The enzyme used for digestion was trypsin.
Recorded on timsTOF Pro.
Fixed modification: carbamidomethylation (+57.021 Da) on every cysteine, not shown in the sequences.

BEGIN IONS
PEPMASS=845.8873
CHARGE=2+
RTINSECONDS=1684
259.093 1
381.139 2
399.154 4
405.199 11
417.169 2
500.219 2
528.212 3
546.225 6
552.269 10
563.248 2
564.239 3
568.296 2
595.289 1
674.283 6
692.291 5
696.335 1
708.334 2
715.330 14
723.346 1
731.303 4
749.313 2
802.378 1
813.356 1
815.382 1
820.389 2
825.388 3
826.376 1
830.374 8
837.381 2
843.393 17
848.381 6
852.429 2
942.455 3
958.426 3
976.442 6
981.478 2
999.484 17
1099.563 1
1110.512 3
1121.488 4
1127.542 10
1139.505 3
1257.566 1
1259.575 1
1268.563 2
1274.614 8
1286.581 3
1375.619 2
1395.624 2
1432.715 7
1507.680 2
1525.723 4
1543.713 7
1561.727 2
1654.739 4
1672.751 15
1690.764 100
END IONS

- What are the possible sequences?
  - EEGTFQGVQYFKEE (0.99)

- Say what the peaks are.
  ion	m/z
y3	405.20
y4	552.27
y5	715.33
y6	843.39
y7	942.46
y8	999.48
y9	1127.54
y10	1274.61
y13	1561.73
b2	259.09
b4	417.17
b5	564.24
b6	692.29
b7	749.31
b8	848.38
b9	976.44
b10	1139.51
b11	1286.58
b13	1543.71
y6-H2O	825.39
y8-H2O	981.48
y9-NH3	1110.51
y12-NH3++	708.33
b4-H2O	399.15
b5-H2O	546.23
b6-H2O	674.28
b7-H2O	731.30
b8-H2O	830.37
b9-H2O	958.43
b10-H2O	1121.49
b11-H2O	1268.56
a8	820.39
prec-NH3++	837.38
prec	1690.76